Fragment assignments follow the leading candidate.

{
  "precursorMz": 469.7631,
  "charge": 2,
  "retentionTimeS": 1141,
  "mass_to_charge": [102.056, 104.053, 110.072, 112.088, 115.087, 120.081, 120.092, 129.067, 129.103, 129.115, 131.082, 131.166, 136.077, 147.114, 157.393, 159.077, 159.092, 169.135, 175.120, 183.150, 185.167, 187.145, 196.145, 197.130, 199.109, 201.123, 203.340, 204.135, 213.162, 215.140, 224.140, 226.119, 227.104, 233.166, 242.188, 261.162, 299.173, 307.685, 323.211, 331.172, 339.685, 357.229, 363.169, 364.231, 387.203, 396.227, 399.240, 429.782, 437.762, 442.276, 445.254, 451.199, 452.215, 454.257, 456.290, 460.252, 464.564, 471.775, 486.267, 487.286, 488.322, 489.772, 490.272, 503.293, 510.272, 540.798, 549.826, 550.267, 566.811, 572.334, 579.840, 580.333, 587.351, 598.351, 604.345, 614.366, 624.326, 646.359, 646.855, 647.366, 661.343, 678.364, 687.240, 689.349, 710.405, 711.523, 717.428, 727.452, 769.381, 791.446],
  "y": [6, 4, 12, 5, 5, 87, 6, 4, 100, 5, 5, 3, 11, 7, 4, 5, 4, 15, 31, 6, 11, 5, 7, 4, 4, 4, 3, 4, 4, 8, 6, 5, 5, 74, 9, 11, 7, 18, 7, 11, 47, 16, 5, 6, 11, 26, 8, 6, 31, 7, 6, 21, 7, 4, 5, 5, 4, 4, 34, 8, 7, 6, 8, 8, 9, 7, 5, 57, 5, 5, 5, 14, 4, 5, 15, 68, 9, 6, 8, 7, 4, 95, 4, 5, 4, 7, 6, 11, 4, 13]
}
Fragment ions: 175.120 -> y(1)+ +R, 451.199 -> y(3)+ +M[Oxidation]E, 550.267 -> y(4)+ +V, 678.364 -> y(5)+ +K, 339.685 -> y(5)++, 791.446 -> y(6)+ +L, 396.227 -> y(6)++, 261.162 -> b(2)+ +FL, 488.322 -> b(4)+ +KV, 387.203 -> y(3)-CH4SO+, 486.267 -> y(4)-CH4SO+, 614.366 -> y(5)-CH4SO+, 661.343 -> y(5)-NH3+, 307.685 -> y(5)-CH4SO++, 331.172 -> y(5)-NH3++, 727.452 -> y(6)-CH4SO+, 364.231 -> y(6)-CH4SO++, 233.166 -> a(2)+, 437.762 -> precursor-CH4SO++, 242.188 -> internal LK, 102.056 -> imm. E, 104.053 -> imm. M, 112.088 -> imm. R-NH3, 120.081 -> imm. F, 129.115 -> imm. R
ID: FLKVM[Oxidation]ER (very strong)
Mods: oxidation on M5; Formula: C42H71N11O11S; Calculated mass: 937.5055 Da; Precursor error: +6.5 ppm; Backbone bonds with an ion: 5 of 6; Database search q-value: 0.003; Protein: Formate--tetrahydrofolate ligase (fhs, A0A8S0VVP6); Observed mass: 937.512 Da; Residues whose order the peaks leave open: M5-E6

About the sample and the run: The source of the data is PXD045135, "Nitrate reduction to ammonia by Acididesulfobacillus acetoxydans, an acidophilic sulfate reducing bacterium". Species of origin: Acididesulfobacillus acetoxydans. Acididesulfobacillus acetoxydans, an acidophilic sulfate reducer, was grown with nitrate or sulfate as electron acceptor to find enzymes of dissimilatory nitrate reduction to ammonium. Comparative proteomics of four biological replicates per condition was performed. Sample details: strain: DSM 29876; material: cells; medium: anoxic basal medium with glycerol and yeast extract; time: mid-exponential phase; treatment: sulfate as electron acceptor (20 mM sulfate). Digest: trypsin. Spectra from Orbitrap Exploris 480, fragmentation method HCD.